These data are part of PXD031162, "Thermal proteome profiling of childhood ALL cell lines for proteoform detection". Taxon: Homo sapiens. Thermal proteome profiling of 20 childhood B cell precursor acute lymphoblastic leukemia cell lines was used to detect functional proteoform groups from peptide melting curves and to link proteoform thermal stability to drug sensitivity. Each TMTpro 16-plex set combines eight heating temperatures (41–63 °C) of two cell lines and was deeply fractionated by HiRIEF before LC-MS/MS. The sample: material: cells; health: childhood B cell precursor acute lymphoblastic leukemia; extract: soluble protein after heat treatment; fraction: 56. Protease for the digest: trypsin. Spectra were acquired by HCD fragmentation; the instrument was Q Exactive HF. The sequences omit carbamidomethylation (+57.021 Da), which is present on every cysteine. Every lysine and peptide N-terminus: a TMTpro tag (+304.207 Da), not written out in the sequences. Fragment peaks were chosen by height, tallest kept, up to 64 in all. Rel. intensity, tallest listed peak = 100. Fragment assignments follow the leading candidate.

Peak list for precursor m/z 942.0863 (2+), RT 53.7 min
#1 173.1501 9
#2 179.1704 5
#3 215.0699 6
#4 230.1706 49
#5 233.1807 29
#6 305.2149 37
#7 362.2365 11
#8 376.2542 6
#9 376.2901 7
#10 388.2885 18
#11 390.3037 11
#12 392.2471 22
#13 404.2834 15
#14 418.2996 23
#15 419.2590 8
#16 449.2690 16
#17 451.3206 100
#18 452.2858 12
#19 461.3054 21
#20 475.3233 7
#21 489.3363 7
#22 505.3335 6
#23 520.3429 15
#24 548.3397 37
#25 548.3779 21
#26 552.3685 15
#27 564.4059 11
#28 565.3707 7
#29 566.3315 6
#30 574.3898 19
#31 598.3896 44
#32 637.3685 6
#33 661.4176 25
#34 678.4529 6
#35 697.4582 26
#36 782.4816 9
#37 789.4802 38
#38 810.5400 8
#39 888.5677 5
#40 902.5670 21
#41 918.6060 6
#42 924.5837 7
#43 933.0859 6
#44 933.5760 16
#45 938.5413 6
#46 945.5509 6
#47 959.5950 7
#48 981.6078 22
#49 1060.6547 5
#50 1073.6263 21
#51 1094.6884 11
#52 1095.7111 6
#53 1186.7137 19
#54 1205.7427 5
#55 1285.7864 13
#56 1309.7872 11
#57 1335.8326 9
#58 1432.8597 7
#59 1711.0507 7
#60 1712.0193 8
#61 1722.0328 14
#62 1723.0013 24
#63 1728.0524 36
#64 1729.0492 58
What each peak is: 451.3206 = y1, 598.3896 = y2, 697.4582 = y3, 810.5400 = y4, 924.5837 = y5, 981.6078 = y6, 1094.6884 = y7, 1335.8326 = y9, 392.2471 = b1, 449.2690 = b2, 548.3397 = b3, 661.4176 = b4, 789.4802 = b5, 902.5670 = b6, 959.5950 = b7, 1073.6263 = b8, 1186.7137 = b9, 1285.7864 = b10, 1432.8597 = b11, 520.3429 = a3, 933.0859 = p-H2O++, 933.5760 = p-NH3++, 305.2149 = whole tag
Best candidate: SGVLQLGNIVFK
Est. probability: 0.99
Close rivals: none
Elemental formula: C75[13C]14H149N17[15N]4O22
Calculated mass: 1882.1537 Da
Precursor mass error: +2.3 ppm
Matched intensity: 49%
Bond coverage: 11 of 11
Organism: Homo sapiens
Neutral mass: 1882.158 Da
Specificity: one end was not made by the enzyme
Residues the ladder does not order: none